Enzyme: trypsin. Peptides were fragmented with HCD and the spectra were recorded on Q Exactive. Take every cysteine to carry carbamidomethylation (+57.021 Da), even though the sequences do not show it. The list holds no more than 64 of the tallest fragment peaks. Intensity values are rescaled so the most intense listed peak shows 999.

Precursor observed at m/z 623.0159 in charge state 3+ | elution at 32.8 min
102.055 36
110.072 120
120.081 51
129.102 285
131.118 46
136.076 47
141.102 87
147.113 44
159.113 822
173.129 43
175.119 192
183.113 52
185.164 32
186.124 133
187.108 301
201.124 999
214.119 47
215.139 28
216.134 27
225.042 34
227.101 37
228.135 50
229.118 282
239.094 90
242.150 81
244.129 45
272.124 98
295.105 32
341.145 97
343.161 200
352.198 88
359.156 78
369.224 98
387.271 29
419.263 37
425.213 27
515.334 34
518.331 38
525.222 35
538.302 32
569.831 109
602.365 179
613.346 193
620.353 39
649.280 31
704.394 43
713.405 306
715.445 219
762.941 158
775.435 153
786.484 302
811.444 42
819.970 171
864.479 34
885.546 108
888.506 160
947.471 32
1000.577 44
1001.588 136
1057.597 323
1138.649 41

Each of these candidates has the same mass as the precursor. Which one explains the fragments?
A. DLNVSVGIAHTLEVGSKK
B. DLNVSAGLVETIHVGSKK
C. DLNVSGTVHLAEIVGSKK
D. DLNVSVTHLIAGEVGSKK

D - DLNVSVTHLIAGEVGSKK. How many b and y ions does each candidate match? 9 for A, 8 for B, 8 for C and 15 for D.

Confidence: high, 99%
Marked peaks: 102.055 is imm(E); 110.072 is imm(H); 129.102 is y1-H2O+; 147.113 is y1+; 159.113 is int. VS-CO; 186.124 is int. NV-CO; 187.108 is int. VS; 201.124 is a2+; 214.119 is int. NV; 216.134 is int. SK; 228.135 is int. LN; 229.118 is b2+; 242.150 is int. IAG; 244.129 is int. VGS; 343.161 is b3+; 352.198 is int. THL; 419.263 is y4+; 425.213 is b8-NH3++; 518.331 is y5+; 538.302 is b10-NH3++; 569.831 is y11++; 620.353 is y12++; 704.394 is y7+; 713.405 is y14++; 762.941 is y15++; 775.435 is y8+; 811.444 is y16-NH3++; 819.970 is y16++; 888.506 is y9+; 1001.588 is y10+; 1138.649 is y11+